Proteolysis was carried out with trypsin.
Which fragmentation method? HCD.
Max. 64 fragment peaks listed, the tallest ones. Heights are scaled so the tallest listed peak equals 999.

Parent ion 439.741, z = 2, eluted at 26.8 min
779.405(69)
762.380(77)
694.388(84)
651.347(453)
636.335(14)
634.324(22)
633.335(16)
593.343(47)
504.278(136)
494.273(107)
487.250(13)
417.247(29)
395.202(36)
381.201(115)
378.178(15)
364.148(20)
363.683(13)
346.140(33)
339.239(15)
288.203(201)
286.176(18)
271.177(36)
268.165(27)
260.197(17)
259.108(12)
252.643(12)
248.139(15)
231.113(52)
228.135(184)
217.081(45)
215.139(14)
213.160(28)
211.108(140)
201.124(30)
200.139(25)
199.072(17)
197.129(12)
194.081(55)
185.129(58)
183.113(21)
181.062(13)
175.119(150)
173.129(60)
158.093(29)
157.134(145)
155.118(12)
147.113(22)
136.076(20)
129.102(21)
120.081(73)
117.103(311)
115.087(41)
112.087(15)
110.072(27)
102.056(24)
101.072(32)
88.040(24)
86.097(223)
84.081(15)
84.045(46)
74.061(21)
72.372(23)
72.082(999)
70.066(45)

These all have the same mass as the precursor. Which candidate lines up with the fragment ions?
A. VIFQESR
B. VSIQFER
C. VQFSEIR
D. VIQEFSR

VQFSEIR, choice C. Matched ions (b and y): 3 for A, 2 for B, 8 for C and 3 for D.

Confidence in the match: very strong, 99%
Peak labels: 72.082 [imm(V)], 651.347 [y5], 86.097 [imm(L/I)], 288.203 [y2], 228.135 [b2], 175.119 [y1], 211.108 [b2-NH3], 504.278 [y4], 381.201 [y6-H2O++], 762.380 [y6-NH3], 120.081 [imm(F)], 779.405 [y6], 84.045 [imm(E-H2O)], 217.081 [int(SE)], 271.177 [y2-NH3], 346.140 [int(FSE-H2O)], 101.072 [imm(Q)], 417.247 [y3], 158.093 [y1-NH3], 200.139 [a2], 102.056 [imm(E)], 634.324 [y5-NH3], 364.148 [int(FSE)], 199.072 [int(SE-H2O)], 633.335 [y5-H2O], 112.087 [imm(R-NH3)], 487.250 [y4-NH3], 252.643 [y4++]